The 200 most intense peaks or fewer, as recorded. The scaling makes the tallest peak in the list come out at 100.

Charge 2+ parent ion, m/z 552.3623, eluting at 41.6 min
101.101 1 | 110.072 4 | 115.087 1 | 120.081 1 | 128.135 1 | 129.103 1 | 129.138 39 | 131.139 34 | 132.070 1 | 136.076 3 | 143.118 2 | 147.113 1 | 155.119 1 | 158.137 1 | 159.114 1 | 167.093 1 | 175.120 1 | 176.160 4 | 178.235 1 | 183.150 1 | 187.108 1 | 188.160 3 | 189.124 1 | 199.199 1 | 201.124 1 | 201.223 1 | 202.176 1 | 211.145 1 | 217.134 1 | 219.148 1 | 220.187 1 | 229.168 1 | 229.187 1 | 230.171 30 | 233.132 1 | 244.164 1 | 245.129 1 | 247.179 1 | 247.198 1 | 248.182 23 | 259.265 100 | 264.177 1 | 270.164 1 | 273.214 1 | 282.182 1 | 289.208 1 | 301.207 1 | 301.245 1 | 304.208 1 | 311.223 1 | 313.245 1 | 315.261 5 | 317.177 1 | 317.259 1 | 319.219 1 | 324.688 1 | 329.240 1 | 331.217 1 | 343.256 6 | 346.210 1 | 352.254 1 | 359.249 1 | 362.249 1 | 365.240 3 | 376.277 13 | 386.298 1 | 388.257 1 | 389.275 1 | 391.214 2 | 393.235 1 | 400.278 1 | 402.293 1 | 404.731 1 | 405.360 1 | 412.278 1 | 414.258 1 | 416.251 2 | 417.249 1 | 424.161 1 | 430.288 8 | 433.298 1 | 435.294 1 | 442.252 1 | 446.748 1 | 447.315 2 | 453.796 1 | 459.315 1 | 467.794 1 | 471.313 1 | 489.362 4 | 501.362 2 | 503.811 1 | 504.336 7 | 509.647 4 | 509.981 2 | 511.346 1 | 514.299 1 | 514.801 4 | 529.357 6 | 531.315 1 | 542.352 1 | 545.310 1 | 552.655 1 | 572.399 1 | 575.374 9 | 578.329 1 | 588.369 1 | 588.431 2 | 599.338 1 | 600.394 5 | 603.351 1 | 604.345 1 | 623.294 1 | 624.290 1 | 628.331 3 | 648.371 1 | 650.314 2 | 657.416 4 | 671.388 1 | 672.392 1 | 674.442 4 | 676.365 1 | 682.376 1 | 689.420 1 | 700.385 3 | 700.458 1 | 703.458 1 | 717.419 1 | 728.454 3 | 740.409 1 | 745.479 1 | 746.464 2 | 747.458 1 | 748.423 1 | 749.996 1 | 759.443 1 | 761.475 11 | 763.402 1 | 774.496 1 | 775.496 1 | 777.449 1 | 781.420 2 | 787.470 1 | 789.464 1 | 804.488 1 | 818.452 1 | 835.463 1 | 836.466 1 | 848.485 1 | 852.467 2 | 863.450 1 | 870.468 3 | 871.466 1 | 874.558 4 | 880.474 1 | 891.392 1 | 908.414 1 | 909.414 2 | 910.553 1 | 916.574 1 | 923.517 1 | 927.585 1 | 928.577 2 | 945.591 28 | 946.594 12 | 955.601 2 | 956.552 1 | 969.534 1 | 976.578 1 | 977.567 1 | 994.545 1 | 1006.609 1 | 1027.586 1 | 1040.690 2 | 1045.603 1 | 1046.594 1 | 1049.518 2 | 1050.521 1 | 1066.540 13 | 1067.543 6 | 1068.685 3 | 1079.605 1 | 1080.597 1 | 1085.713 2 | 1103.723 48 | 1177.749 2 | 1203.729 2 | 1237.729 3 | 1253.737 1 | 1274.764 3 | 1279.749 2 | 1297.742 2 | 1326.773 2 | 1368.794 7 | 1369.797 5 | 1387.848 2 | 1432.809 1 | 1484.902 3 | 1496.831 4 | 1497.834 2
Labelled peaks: 376.277 is y1 +K(tmt); 447.315 is y2 +A; 504.336 is y3 +G; 575.374 is y4 +A; 674.442 is y5 +V; 761.475 is y6 +S; 343.256 is b1 +(tmt)-L; 430.288 is b2 +S; 529.357 is b3 +V; 600.394 is b4 +A; 657.416 is b5 +G; 728.454 is b6 +A; 359.249 is y1-NH3; 412.278 is b2-H2O; 511.346 is b3-H2O; 315.261 is a1; 402.293 is a2; 501.362 is a3; 572.399 is a4; 700.458 is a6; 1103.723 is precursor; 230.171 is intact tag; 128.135 is tag reporter; 129.138 is tag reporter; 131.139 is tag reporter
Proposed peptides:
1. (tmt)-LSVAGAK(tmt) - 99%
Mods: a TMT 6/10/11-plex tag on the N-terminus and a TMT 6/10/11-plex tag on K7
Calculated monoisotopic mass: 1102.7116 Da
Backbone bonds with an ion: 6 of 6
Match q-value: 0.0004
From protein: Methionyl-tRNA formyltransferase (fmt, P94463)

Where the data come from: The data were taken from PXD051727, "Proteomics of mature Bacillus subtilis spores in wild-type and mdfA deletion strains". The sample analysed here came from Bacillus subtilis PY79. Recorded for this sample: strain: PY79; material: mature spores; extract: high pH reversed-phase peptide fraction; fraction: 7. Enzyme: trypsin. Acquisition was done on Orbitrap Fusion.